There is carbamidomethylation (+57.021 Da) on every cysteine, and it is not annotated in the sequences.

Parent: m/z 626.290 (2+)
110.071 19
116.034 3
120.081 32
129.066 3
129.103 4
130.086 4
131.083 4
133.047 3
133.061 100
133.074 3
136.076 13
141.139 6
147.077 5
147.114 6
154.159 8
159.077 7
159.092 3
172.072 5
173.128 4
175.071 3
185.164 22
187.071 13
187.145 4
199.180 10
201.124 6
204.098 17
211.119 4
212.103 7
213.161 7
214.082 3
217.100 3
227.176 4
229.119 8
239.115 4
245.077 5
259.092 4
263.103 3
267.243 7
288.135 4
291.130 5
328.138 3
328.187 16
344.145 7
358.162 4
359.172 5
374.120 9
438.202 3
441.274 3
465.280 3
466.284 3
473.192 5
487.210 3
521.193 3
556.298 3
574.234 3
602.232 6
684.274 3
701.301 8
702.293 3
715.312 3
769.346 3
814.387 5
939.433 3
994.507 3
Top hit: VIDLDEEFSAN (prob. 0.99)
Mods: none
Formula: C54H82N12O22
Explained intensity: 60%
Backbone bonds with an ion: 8 of 10
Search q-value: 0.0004
Species: Homo sapiens
Neutral mass: 1250.565 Da
Order not shown by the fragments: V1-I2
Marked peaks: y1-NH3 (116.03); Imm-F (120.08); int. SA-CO (131.08); y1 (133.06); int. SA (159.08); a2 (185.16); y2-NH3 (187.07); int. ID-CO (201.12); y2 (204.10); b2 (213.16); int. ID (229.12); int. DE (245.08); int. EE (259.09); y3 (291.13); b3 (328.19); int. DLD (344.15); int. LDE (358.16); int. DEE (374.12); y4 (438.20); b4 (441.27); int. DLDE (473.19); b5 (556.30); b7 (814.39)

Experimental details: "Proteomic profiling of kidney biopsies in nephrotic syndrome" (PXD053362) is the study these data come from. Organism(s): Homo sapiens. Proteins were cut into peptides with trypsin. MS2 spectra: HCD, acquired on Orbitrap Exploris 480.